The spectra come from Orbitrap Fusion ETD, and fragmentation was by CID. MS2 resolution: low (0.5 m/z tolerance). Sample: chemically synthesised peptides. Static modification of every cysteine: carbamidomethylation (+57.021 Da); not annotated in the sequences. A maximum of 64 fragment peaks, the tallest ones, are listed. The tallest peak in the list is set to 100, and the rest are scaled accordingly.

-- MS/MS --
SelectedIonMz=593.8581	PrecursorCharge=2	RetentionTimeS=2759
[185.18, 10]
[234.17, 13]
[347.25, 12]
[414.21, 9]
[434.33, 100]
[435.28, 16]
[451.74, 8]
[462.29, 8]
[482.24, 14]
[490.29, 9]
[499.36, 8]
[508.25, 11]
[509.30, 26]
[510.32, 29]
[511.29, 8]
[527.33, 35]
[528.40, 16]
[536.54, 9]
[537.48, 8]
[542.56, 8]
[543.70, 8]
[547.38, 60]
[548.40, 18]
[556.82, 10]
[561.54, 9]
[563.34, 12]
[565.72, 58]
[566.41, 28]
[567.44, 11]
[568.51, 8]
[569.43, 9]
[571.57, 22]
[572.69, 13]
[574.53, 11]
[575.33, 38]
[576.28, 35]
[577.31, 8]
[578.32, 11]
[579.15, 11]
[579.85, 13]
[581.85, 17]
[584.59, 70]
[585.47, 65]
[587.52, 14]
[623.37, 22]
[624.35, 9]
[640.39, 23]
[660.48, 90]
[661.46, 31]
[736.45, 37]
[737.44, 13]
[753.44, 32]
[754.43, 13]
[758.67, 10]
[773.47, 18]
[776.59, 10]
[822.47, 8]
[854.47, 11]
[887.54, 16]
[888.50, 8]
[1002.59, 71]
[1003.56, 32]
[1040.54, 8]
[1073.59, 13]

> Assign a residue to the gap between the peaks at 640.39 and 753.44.
Between the peaks lies a gap of 113.05, matching leucine or isoleucine (L/I), for which the residue mass is 113.08.

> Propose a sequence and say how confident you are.
  LADNLLISLSK [99%]

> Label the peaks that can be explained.
y4 at 434.33, y6 at 660.48, y9 at 1002.59, p-H2O++ at 584.59, y5 at 547.38, b7-NH3 at 736.45, b5 at 527.33, b7 at 753.44, y9 M+1 at 1003.56, y6 M+1 at 661.46, b5-NH3 at 510.32, b5-H2O at 509.30, b6 at 640.39, b6-NH3 at 623.37, y5 M+1 at 548.40, y7 at 773.47, y8 at 887.54, y4 M+1 at 435.28, b5 M+1 at 528.40, b7 M+1 at 754.43, b7-NH3 M+1 at 737.44, y2 at 234.17, y10 at 1073.59, y3 at 347.25, b2 at 185.18, b6-NH3 M+1 at 624.35, b4 at 414.21, b5-NH3 M+1 at 511.29, b8-H2O at 822.47, y8 M+1 at 888.50, b10 at 1040.54

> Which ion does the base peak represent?
It is y4 at m/z 434.33: the last 4 residues (SLSK), charge 1+.

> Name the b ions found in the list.
b2, b4, b5, b6, b7 and b10.

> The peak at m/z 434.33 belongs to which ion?
m/z 434.33 is labelled y4, which refers to the last 4 residues (SLSK), charge 1+.